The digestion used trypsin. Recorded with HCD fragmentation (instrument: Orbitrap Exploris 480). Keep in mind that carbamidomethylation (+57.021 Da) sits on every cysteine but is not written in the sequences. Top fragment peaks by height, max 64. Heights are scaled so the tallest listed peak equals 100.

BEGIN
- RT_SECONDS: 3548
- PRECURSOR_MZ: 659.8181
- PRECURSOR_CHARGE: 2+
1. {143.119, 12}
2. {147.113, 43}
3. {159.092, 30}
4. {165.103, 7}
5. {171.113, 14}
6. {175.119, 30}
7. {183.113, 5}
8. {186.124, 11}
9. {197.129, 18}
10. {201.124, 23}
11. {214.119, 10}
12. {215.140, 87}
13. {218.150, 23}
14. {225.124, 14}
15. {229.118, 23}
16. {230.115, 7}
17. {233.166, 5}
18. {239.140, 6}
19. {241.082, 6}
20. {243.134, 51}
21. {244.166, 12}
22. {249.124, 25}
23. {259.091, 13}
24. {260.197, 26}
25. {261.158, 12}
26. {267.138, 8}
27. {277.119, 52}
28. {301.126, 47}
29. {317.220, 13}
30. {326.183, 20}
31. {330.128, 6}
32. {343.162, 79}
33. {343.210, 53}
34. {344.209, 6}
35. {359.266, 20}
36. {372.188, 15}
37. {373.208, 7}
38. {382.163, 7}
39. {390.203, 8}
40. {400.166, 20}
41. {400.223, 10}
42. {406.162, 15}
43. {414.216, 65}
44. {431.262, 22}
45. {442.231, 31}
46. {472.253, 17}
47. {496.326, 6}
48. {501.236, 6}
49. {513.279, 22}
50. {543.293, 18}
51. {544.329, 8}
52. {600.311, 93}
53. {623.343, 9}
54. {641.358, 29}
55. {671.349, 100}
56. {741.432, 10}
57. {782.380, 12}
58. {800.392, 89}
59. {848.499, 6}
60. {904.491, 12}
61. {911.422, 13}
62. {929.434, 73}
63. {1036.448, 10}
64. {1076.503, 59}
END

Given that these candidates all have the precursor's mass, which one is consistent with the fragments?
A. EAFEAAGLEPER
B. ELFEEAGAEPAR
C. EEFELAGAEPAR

Answer: B, ELFEEAGAEPAR. Matches among the b and y ions: 1 for A, 11 for B and 8 for C.

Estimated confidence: confident, 99%
Annotation: y1 (175.119), a2 (215.140), b2-H2O (225.124), internal-LF-CO (233.166), internal-EE-H2O (241.082), b2 (243.134), internal-FE-CO (249.124), internal-EE (259.091), internal-LF (261.158), internal-FE (277.119), y3-NH3 (326.183), internal-EEA (330.128), y3 (343.210), b3 (390.203), internal-FEE (406.162), y4 (472.253), b4-H2O (501.236), y5 (543.293), y6 (600.311), y7 (671.349), y8-H2O (782.380), y8 (800.392), y9-H2O (911.422), y9 (929.434), y10 (1076.503)